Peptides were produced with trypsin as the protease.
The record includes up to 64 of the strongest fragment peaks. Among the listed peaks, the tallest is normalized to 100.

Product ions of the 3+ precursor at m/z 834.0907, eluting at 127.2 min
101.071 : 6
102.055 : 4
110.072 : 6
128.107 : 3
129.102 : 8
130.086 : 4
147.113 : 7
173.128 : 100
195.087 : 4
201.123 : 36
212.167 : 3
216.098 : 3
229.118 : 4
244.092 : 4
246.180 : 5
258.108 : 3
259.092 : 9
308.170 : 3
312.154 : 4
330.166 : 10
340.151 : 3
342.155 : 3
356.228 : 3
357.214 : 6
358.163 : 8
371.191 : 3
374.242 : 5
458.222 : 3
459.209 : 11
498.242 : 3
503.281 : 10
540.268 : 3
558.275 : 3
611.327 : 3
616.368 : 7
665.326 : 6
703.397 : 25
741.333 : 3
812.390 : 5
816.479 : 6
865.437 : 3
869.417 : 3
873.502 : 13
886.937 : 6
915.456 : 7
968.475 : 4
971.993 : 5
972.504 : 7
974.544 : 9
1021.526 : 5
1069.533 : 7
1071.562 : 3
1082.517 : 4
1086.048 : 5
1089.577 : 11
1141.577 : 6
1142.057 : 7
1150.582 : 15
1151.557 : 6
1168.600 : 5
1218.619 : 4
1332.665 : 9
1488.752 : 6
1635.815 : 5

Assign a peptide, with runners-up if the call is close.
* TVEEVLGHFGVNES[Formyl]TGLSLEQVK | fairly confident

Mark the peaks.
101.07 Q immonium; 102.06 E immonium; 110.07 H immonium; 129.10 y1-H2O; 130.09 y1-NH3; 147.11 y1; 173.13 a2; 195.09 GH internal; 201.12 b2; 216.10 NE-CO internal; 229.12 VE internal; 244.09 NE internal; 246.18 y2; 258.11 EQ internal; 259.09 EE internal; 308.17 LGH internal; 312.15 b3-H2O; 330.17 b3; 340.15 VEE-H2O internal; 342.16 GHF internal; 356.23 y3-H2O; 357.21 y3-NH3; 358.16 VEE internal; 371.19 LEQ internal; 374.24 y3; 458.22 SLEQ internal; 459.21 b4; 503.28 y4; 540.27 b5-H2O; 558.28 b5; 616.37 y5; 703.40 y6; 816.48 y7; 865.44 b8; 873.50 y8; 886.94 y16(2+); 915.46 y17(2+); 971.99 y18(2+); 974.54 y9; 1021.53 y19(2+); 1069.53 b10; 1071.56 y10-H2O; 1086.05 y20(2+); 1089.58 y10; 1141.58 y21-H2O(2+); 1142.06 y21-NH3(2+); 1150.58 y21(2+); 1168.60 b11; 1218.62 y11; 1332.67 y12; 1488.75 y14; 1635.82 y15